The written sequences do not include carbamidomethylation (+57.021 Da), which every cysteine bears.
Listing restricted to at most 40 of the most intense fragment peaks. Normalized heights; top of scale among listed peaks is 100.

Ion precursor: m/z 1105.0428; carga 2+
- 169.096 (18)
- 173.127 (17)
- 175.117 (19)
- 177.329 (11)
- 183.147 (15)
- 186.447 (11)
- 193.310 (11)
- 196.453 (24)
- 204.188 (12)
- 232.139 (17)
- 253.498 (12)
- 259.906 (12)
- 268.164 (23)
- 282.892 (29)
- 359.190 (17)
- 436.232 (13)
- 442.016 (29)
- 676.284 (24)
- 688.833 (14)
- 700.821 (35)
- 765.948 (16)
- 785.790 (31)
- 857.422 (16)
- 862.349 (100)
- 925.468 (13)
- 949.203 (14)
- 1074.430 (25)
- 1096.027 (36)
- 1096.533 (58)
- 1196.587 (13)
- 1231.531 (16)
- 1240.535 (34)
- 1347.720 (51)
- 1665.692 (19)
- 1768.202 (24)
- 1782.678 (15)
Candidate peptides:
1) LPLQLEDAVRPDGEGEEEGR [90%]
Backbone bonds with an ion: 6 of 19
Order not fixed by the main ion series: L1-D7, A8-R10, P11-D12, G13-E14, G15-E18
Labelled peaks:
175.117 y1
232.139 y2
676.284 y6
862.349 y8
1074.430 y10
700.821 y13^2
1347.720 b12
183.147 a2
1096.027 p-H2O^2
1096.533 p-NH3^2

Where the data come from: Species: Sparus aurata. Experimental condition: material: skin mucus; treatment: hypoxia. enzyme=trypsin. Instrument = Q Exactive.